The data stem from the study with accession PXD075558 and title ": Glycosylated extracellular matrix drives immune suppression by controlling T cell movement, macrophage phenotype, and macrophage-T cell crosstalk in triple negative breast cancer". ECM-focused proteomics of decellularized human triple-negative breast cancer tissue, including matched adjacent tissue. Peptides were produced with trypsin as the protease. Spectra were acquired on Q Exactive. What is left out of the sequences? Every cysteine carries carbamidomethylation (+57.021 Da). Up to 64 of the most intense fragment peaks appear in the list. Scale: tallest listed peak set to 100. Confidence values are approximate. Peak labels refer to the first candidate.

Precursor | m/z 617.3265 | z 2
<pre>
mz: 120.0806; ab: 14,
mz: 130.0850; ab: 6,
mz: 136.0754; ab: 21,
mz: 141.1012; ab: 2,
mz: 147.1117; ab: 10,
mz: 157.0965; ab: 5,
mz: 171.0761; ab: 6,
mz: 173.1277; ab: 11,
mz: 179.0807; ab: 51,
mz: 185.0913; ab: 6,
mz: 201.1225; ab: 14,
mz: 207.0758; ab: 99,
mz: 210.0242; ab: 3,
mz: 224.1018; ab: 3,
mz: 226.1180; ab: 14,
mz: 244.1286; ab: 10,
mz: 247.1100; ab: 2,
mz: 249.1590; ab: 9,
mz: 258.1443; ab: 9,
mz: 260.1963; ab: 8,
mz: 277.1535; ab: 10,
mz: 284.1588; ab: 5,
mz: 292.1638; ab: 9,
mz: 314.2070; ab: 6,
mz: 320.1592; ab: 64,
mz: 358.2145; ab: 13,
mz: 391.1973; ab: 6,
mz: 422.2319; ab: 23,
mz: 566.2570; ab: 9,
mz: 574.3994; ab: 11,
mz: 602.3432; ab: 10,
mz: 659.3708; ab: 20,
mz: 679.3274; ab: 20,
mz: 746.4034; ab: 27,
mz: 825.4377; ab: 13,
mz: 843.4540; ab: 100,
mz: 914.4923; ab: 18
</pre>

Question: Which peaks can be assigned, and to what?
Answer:
m/z 147.1117: y1
m/z 260.1963: y2
m/z 602.3432: y6
m/z 659.3708: y7
m/z 746.4034: y8
m/z 843.4540: y9
m/z 422.2319: y9(2+)
m/z 914.4923: y10
m/z 207.0758: b1
m/z 320.1592: b2
m/z 391.1973: b3
m/z 130.0850: y1-NH3
m/z 825.4377: y9-H2O
m/z 179.0807: a1
m/z 292.1638: a2
m/z 157.0965: PS-CO internal
m/z 185.0913: PS internal
m/z 136.0754: imm. Y

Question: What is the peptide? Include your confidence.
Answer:
1. (carb)-YLAPSGPSGTLK (confidence 90%)

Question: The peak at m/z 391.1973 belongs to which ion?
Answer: The ion observed at m/z 391.1973 is b3. It represents the first 3 residues (YLA), charge 1+.